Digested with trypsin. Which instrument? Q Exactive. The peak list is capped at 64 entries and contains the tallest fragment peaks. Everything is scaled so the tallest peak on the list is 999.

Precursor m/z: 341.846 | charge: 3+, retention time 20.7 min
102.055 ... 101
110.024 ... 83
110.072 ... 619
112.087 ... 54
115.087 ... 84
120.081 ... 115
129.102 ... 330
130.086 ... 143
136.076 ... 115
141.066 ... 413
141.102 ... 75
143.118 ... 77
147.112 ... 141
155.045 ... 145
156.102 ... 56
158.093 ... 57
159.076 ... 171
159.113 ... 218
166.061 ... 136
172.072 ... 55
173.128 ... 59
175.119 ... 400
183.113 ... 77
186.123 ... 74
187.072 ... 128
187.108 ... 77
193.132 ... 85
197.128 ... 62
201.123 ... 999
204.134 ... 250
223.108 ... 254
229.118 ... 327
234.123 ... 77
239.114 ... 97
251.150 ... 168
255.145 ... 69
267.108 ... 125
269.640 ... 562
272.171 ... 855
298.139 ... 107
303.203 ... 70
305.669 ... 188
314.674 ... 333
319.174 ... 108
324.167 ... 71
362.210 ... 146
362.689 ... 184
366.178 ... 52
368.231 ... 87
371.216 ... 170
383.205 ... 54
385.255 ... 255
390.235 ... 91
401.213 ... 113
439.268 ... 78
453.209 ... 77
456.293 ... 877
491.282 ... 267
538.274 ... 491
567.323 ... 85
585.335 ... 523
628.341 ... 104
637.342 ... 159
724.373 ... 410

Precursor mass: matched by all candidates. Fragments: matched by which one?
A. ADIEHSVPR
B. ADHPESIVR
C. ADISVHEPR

Choice C (ADISVHEPR).

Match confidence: 0.99
Annotated peaks: 175.119 y(1), 272.171 y(2), 401.213 y(3), 538.274 y(4), 269.640 y(4)^2, 637.342 y(5), 319.174 y(5)^2, 724.373 y(6), 362.689 y(6)^2, 187.072 b(2), 158.093 y(1)-NH3, 255.145 y(2)-NH3, 383.205 y(3)-H2O, 159.076 a(2), 324.167 internal SVH, 366.178 internal VHE, 453.209 internal SVHE, 102.055 imm E, 110.072 imm H, 112.087 imm R-NH3